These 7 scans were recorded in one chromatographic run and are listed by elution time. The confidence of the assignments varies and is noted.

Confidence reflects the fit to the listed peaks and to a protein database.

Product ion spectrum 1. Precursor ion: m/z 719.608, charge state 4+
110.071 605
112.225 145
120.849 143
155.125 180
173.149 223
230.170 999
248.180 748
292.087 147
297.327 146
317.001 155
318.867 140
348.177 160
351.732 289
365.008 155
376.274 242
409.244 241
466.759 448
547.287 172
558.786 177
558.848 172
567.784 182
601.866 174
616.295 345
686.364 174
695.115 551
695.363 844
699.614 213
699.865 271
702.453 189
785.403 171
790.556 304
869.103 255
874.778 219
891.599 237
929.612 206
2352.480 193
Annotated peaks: 376.274 (y1) | 790.556 (y3) | 891.599 (y4) | 601.866 (y7^2+) | 702.453 (b2) | 351.732 (b2^2+) | 409.244 (b3^2+) | 466.759 (b4^2+) | 558.786 (b6-H3PO4^2+) | 616.295 (b7-H3PO4^2+) | 695.115 (precursor-H3PO4^4+) | 110.071 (immonium H) | 230.170 (tag ion) | 695.363 (precursor-H3PO4^4+ isotope)
Possible peptides:
- [TMT6plex]-K[TMT6plex]DDDS[Phospho]DDESQSSHTGK[TMT6plex]K[TMT6plex]	85%
- [TMT6plex]-K[TMT6plex]DDDSDDES[Phospho]QSSHTGK[TMT6plex]K[TMT6plex]	10%
The peaks do not settle the modification site.

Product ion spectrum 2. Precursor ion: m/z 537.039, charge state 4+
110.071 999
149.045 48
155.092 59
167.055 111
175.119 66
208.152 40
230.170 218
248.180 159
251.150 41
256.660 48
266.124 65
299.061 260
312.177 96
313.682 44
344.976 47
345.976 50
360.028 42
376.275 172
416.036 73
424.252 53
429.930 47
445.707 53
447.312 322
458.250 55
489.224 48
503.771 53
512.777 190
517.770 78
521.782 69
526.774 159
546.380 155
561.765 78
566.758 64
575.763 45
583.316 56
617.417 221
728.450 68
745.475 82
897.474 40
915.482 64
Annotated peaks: 376.275 (y1) | 447.312 (y2) | 546.380 (y3) | 617.417 (y4) | 745.475 (y5) | 575.763 (b8^2+) | 728.450 (y5-NH3) | 256.660 (b3-H3PO4^2+) | 313.682 (b4-H3PO4^2+) | 915.482 (b7-H3PO4) | 458.250 (b7-H3PO4^2+) | 526.774 (b8-H3PO4^2+) | 566.758 (b8-H2O^2+) | 583.316 (b9-H3PO4^2+) | 251.150 (internal HL) | 266.124 (internal HQ) | 110.071 (immonium H) | 230.170 (tag ion)
Possible peptides:
- [TMT6plex]-RGS[Phospho]NTTSHLHQAVAK[TMT6plex]	95%

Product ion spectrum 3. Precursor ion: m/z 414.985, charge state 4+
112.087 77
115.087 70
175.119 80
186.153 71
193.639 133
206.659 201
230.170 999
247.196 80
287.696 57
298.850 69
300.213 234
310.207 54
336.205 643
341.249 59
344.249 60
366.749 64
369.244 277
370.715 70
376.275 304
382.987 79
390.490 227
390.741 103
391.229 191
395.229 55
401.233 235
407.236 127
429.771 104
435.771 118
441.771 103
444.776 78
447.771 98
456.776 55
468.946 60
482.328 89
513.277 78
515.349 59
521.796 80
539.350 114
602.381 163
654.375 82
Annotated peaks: 376.275 (y1) | 310.207 (y3^2+) | 366.749 (y4^2+) | 193.639 (b1^2+) | 336.205 (b4^2+) | 515.349 (y2-NH3) | 602.381 (y3-NH3) | 444.776 (y6-H3PO4^2+) | 482.328 (b2-NH3) | 539.350 (b3-NH3) | 654.375 (b4-NH3) | 370.715 (b5-H3PO4^2+) | 390.490 (precursor-H3PO4^4+) | 112.087 (immonium R-NH3) | 230.170 (tag ion) | 390.741 (precursor-H3PO4^4+ isotope)
Possible peptides:
- [TMT6plex]-RLGDS[Phospho]SLSRK[TMT6plex]	85%
- [TMT6plex]-RLGDSS[Phospho]LSRK[TMT6plex]	15%
The peaks do not settle the modification site.

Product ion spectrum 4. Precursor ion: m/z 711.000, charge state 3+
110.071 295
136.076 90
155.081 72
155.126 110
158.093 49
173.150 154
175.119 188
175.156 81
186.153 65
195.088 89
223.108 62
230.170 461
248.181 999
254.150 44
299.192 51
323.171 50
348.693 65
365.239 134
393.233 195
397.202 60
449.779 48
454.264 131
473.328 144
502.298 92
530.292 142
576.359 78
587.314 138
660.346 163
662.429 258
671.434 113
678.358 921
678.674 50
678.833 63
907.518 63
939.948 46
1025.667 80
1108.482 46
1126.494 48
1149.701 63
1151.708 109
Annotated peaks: 473.328 (y2) | 393.233 (b1) | 678.358 (b4) | 660.346 (b4-H2O) | 365.239 (a1) | 136.076 (immonium Y) | 230.170 (tag ion)
Possible peptides:
- [TMT6plex]-YSPTSPTYS[Phospho]PTS[Phospho]PK[TMT6plex]	15%
- [TMT6plex]-YSPTS[Phospho]PTYSPTS[Phospho]PK[TMT6plex]	5%
- [TMT6plex]-YSPTSPTY[Phospho]SPTS[Phospho]PK[TMT6plex]	5%
- [TMT6plex]-YSPTSPTYSPT[Phospho]S[Phospho]PK[TMT6plex]	5%
The peaks do not settle the modification site.

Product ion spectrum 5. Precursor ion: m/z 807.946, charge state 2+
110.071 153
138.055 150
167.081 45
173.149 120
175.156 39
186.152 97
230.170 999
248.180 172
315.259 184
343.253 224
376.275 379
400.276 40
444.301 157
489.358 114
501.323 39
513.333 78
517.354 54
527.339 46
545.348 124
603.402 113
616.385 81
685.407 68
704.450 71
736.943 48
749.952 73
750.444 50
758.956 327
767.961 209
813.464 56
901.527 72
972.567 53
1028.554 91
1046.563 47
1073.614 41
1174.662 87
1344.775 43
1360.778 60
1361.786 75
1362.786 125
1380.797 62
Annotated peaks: 376.275 (y1) | 489.358 (y2) | 603.402 (y3) | 704.450 (y4) | 343.253 (b1) | 444.301 (b2) | 545.348 (b3) | 616.385 (b4) | 901.527 (y6-H3PO4) | 972.567 (y7-H3PO4) | 1073.614 (y8-H3PO4) | 1174.662 (y9-H3PO4) | 527.339 (b3-H2O) | 685.407 (b5-H3PO4) | 813.464 (b6-H3PO4) | 1028.554 (b8-H3PO4) | 315.259 (a1) | 517.354 (a3) | 758.956 (precursor-H3PO4^2+) | 230.170 (tag ion)
Possible peptides:
- [TMT6plex]-LTTAS[Phospho]QTNIK[TMT6plex]	98%

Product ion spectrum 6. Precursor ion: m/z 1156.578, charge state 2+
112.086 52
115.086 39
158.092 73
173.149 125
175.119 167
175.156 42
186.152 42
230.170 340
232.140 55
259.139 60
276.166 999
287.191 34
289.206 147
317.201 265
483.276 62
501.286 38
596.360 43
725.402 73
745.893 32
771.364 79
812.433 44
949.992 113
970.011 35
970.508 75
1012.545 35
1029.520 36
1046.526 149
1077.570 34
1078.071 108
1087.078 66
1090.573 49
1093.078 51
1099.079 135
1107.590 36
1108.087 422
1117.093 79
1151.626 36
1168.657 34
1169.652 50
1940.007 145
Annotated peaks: 175.119 (y1) | 276.166 (y2) | 1046.526 (y10) | 317.201 (b1) | 158.092 (y1-NH3) | 259.139 (y2-NH3) | 1029.520 (y10-NH3) | 483.276 (b3-H3PO4) | 596.360 (b4-H3PO4) | 725.402 (b5-H3PO4) | 812.433 (b6-H3PO4) | 1012.545 (b8-H3PO4) | 1168.657 (b9-H3PO4) | 970.011 (b17-H3PO4^2+) | 289.206 (a1) | 1107.590 (precursor-H3PO4^2+) | 112.086 (immonium R-NH3) | 230.170 (tag ion) | 970.508 (b17-H3PO4^2+ isotope)
Possible peptides:
- [TMT6plex]-SPS[Phospho]LESLSRPPSLGFGDTR	55%
- [TMT6plex]-SPSLES[Phospho]LSRPPSLGFGDTR	20%
- [TMT6plex]-SPSLESLS[Phospho]RPPSLGFGDTR	15%
The peaks do not settle the modification site.

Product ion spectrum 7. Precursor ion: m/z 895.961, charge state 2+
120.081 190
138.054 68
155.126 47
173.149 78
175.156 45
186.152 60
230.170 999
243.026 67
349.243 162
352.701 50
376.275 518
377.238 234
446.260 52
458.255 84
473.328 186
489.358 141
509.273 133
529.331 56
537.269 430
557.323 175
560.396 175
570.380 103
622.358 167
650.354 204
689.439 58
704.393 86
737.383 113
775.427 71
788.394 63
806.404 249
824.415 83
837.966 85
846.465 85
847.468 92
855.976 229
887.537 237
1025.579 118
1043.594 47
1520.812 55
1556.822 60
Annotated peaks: 376.275 (y1) | 489.358 (y2) | 560.396 (y3) | 689.439 (y4) | 887.537 (y6) | 377.238 (b1) | 537.269 (b2) | 650.354 (b3) | 737.383 (b4) | 1043.594 (y8-H3PO4) | 806.404 (b5-H3PO4) | 349.243 (a1) | 509.273 (a2) | 622.358 (a3) | 120.081 (immonium F) | 230.170 (tag ion)
Possible peptides:
- [TMT6plex]-FC[Carbamidomethyl]LSS[Phospho]PTEALK[TMT6plex]	95%

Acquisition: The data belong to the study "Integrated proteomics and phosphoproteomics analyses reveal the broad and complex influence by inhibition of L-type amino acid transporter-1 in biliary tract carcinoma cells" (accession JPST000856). Sample source (organism): Homo sapiens. Sample details: strain: HuCCT1; material: biliary tract cancer cells; extract: IMAC phosphopeptide enrichment. Digestion was done with trypsin. Instrument of acquisition: Q Exactive.